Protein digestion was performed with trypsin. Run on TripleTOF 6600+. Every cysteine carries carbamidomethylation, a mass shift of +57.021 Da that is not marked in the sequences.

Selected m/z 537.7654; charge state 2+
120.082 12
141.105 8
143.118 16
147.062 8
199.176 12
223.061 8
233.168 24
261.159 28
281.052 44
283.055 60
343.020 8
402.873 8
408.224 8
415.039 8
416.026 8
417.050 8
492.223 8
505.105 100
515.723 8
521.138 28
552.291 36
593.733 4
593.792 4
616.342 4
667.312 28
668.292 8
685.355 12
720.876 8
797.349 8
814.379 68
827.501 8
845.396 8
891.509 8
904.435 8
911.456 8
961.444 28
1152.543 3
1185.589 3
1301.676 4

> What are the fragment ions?
- y7, 814.379
- y8 +F, 961.444
- b2 +LF, 261.159
- b3 +F, 408.224
- b6 +DGS, 667.312
- y7-NH3, 797.349
- a2, 233.168
- imm. F, 120.082

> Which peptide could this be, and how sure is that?
LFFDGSNFK
Assignment confidence: secure, 98%

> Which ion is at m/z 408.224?
mz=408.224; ion=b3; description=the first 3 residues (LFF), charge 1+

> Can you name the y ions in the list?
y7 and y8.